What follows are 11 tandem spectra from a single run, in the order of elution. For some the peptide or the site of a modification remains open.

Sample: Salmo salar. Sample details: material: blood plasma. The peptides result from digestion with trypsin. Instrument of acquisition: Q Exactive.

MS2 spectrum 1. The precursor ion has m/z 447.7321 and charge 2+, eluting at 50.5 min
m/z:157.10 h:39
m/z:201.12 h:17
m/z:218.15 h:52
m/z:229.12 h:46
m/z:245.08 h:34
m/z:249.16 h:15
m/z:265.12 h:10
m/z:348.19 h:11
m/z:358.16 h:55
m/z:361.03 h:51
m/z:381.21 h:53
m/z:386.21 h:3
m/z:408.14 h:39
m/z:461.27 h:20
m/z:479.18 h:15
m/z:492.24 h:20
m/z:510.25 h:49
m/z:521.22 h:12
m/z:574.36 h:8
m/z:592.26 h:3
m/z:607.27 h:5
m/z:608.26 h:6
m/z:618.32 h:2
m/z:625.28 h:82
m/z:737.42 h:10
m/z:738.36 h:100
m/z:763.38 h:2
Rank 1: no peptide assigned

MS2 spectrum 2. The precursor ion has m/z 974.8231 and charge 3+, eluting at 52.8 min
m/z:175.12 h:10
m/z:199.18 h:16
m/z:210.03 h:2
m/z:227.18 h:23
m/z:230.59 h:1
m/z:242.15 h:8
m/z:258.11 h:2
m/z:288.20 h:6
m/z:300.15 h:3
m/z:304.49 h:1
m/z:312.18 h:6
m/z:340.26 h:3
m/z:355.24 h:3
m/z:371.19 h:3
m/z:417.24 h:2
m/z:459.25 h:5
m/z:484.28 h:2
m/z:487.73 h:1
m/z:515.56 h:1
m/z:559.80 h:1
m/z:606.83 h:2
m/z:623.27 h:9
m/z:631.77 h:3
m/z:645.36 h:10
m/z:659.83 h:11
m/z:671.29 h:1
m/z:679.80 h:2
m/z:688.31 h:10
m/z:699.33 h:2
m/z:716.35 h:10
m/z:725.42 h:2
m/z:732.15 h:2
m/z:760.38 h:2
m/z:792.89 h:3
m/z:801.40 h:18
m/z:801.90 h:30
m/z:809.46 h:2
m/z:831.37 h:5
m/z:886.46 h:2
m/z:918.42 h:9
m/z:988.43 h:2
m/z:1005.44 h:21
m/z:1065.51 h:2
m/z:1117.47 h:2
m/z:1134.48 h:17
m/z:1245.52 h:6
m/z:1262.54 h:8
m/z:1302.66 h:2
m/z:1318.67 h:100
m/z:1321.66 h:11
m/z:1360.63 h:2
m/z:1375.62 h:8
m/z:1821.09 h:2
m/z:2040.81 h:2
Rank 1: not identified

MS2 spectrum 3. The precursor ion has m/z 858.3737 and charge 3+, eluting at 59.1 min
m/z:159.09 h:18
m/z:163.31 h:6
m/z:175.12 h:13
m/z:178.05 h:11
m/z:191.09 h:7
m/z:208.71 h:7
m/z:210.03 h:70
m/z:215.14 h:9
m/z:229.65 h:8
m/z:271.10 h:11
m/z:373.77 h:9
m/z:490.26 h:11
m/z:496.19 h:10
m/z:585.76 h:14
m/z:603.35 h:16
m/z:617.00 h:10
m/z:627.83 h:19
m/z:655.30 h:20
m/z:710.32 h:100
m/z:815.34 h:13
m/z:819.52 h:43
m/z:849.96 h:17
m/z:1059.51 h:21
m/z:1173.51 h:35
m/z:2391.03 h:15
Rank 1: no peptide assigned

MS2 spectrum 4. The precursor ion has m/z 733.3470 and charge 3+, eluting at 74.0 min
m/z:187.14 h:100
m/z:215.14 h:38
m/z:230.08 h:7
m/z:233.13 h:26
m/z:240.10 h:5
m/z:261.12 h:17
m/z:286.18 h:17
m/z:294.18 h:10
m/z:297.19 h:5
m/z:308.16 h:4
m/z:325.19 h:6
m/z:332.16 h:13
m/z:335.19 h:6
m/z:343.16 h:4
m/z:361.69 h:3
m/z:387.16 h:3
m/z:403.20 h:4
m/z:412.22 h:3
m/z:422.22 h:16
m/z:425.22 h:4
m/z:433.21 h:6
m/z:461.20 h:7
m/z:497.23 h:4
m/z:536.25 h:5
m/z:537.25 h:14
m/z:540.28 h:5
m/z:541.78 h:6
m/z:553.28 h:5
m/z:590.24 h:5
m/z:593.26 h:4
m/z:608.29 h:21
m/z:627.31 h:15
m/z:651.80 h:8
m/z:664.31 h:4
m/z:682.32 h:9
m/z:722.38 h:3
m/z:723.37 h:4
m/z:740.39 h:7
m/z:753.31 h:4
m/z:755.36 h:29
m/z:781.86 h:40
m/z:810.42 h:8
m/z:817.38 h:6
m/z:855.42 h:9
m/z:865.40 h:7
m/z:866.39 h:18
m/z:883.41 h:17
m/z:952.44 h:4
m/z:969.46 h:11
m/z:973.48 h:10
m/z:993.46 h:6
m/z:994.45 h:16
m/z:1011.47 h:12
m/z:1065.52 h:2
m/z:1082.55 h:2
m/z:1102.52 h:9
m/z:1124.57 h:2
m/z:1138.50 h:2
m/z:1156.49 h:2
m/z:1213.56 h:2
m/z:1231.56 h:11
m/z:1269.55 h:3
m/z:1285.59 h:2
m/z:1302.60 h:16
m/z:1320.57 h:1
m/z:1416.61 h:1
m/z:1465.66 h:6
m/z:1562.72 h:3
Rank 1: no peptide assigned

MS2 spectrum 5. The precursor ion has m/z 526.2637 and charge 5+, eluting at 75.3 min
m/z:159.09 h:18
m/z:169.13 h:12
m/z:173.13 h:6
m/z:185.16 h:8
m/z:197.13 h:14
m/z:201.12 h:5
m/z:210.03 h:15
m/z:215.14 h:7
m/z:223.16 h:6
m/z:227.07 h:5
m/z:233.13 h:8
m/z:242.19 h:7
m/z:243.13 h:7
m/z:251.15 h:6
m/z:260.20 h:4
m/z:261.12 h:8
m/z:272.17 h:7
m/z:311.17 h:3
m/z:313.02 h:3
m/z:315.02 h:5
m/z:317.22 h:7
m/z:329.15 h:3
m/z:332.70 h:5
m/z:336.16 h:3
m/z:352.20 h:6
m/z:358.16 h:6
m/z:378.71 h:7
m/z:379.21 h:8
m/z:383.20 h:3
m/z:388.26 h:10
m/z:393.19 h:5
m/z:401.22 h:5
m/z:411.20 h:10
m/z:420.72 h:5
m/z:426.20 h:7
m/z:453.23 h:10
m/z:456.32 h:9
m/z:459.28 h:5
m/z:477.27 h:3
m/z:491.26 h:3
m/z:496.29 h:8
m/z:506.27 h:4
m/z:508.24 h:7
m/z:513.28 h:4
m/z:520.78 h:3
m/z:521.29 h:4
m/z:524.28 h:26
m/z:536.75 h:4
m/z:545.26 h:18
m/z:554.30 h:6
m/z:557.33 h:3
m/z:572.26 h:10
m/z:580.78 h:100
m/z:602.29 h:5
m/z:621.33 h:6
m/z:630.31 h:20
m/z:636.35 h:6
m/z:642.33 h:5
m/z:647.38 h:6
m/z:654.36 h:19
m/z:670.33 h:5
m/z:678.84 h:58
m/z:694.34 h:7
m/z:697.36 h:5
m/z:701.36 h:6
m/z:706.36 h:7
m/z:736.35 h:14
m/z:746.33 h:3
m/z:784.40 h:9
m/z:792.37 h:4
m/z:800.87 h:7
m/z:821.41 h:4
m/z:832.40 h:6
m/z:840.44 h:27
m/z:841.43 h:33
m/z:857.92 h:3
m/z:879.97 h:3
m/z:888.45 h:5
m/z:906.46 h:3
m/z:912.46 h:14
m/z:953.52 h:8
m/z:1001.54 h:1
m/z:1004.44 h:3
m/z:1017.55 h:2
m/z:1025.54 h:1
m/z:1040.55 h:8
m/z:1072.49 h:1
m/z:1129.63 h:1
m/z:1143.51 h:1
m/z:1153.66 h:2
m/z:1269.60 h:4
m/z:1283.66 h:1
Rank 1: unknown
Some peaks fit a peptide that may have been co-isolated: LKTPHIQELSLWEHAGLK/4 at m/z 525.79, with b2 = 242.19; y2 = 260.20; y3 = 317.22; y4 = 388.26; y6 = 654.36; y7 = 840.44; y8 = 953.52; y9 = 1040.55

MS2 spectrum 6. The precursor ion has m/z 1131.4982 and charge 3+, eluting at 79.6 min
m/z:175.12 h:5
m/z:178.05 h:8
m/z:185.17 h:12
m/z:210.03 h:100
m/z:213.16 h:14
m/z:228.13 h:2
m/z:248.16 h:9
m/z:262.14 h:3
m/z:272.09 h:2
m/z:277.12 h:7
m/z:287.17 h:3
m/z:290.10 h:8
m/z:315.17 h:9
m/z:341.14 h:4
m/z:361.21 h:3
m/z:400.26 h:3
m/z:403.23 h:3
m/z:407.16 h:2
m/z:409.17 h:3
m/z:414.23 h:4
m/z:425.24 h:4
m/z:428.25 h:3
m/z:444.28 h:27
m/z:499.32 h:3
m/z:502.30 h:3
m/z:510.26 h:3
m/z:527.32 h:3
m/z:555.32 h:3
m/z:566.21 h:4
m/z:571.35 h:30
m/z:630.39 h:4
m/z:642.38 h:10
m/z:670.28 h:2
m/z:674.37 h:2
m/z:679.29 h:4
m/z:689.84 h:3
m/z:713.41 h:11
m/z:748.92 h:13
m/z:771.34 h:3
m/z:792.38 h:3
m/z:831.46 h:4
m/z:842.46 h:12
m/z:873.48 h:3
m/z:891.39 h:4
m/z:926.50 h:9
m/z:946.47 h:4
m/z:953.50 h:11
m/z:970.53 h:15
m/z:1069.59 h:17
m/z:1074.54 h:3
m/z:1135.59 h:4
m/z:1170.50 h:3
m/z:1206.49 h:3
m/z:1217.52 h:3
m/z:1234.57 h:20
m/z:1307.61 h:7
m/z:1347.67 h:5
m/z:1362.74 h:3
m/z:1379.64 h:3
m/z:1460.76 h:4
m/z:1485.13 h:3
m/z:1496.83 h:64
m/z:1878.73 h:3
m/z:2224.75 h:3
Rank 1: LVVNPDQTDEDNDGVGDAC(cam)AGDFDQDKVIDR - 0.90
Intensity explained: 11%
Residues whose order the peaks leave open: L1-V2, V3-V15, G16-C19, G21-D22, F23-D24, Q25-D26, I29-D30
Ion assignments: y1 = 175.12; y3 = 403.23; y4 = 502.30; y5 = 630.39; y7 = 873.48; y9 = 1135.59; y11 = 1307.61; y12^2+ = 689.84; y16^2+ = 891.39; b2 = 213.16; a2 = 185.17

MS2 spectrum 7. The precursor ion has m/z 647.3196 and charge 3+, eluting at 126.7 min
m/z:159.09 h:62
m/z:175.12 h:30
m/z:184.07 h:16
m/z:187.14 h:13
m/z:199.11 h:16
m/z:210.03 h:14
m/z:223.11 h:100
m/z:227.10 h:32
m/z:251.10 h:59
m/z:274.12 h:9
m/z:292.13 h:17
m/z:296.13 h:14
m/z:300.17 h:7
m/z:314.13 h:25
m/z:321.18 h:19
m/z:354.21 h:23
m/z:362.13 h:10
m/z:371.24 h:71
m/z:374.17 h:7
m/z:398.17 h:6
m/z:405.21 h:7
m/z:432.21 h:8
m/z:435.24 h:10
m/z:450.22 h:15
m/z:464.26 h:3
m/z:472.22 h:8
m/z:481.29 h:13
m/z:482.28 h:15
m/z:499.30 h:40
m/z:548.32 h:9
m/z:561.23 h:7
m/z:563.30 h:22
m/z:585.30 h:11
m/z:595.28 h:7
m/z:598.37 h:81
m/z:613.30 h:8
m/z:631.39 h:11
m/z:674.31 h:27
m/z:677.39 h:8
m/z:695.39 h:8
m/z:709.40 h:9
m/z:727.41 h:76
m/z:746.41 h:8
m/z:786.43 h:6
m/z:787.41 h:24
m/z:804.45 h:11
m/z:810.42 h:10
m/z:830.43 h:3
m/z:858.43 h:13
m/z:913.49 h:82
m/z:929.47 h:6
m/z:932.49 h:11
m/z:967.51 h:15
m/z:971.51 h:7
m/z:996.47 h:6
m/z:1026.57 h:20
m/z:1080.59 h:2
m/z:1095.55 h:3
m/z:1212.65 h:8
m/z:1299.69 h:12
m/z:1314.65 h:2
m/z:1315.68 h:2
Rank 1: not identified

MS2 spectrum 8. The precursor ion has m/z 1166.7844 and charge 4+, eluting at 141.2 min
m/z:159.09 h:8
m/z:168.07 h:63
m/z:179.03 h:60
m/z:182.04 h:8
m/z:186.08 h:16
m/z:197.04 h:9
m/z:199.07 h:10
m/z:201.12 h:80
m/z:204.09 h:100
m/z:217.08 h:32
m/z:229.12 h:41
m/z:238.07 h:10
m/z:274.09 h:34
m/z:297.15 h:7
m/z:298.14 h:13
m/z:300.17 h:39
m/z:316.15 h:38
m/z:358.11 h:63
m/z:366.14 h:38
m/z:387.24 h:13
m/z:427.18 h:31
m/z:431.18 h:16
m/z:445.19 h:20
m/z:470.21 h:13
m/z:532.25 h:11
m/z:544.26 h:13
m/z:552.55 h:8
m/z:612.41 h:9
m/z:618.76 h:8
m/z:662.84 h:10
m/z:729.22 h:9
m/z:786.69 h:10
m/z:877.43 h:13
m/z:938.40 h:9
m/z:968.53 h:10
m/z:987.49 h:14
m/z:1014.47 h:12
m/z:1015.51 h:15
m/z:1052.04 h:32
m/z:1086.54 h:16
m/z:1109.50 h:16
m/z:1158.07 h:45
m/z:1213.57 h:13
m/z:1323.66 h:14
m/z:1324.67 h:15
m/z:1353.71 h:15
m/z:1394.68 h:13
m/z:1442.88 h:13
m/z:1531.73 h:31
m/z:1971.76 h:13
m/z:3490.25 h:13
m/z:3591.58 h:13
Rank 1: unknown

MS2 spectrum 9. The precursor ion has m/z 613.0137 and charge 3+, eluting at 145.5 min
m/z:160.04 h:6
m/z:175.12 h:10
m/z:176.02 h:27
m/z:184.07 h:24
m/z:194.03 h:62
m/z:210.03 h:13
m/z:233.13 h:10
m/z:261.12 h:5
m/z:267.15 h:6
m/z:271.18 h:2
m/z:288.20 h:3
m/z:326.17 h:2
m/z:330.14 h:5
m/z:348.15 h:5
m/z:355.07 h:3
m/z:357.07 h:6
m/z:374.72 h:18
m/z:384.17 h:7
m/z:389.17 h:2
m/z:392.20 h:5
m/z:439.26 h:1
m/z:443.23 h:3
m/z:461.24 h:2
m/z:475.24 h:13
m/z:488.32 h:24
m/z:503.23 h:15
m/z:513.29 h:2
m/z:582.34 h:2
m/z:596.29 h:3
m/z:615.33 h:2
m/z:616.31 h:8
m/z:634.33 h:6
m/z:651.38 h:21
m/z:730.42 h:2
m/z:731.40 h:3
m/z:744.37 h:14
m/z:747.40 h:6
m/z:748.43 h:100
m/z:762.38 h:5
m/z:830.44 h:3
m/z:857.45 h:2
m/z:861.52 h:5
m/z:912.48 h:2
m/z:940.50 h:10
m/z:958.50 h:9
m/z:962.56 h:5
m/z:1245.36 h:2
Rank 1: unassigned

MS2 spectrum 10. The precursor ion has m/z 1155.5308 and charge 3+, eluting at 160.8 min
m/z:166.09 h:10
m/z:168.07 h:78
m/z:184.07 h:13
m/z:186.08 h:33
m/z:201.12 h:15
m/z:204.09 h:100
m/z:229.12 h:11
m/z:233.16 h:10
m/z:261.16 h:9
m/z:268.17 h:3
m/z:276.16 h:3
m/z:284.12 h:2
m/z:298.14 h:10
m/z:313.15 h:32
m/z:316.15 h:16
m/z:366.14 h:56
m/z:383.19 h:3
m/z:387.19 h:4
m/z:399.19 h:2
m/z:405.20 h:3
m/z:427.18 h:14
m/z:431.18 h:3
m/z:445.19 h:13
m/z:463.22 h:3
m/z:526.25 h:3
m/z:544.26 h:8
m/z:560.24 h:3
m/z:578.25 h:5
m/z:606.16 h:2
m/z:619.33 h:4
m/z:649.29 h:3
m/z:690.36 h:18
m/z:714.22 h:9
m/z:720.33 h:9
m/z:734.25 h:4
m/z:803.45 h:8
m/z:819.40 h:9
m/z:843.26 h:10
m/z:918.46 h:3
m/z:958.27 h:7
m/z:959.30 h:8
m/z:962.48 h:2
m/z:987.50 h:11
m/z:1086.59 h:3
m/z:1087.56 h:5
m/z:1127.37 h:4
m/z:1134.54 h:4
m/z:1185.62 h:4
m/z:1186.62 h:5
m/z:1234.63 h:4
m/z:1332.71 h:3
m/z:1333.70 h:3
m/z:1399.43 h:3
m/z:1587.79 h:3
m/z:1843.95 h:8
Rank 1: not identified

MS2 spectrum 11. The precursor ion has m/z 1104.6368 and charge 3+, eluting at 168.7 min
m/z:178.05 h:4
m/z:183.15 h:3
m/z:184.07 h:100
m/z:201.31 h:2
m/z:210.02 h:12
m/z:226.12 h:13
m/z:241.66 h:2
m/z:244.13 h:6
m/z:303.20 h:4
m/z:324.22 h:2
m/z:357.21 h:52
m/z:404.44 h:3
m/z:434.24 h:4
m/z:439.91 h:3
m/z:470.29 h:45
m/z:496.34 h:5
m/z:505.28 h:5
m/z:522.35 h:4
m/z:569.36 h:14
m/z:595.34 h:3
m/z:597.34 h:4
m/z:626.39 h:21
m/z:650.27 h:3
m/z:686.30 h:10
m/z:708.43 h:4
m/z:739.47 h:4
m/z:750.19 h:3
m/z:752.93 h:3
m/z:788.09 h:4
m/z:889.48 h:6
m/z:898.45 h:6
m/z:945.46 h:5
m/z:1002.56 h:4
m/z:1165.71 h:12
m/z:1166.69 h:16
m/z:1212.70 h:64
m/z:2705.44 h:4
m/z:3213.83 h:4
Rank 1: no peptide assigned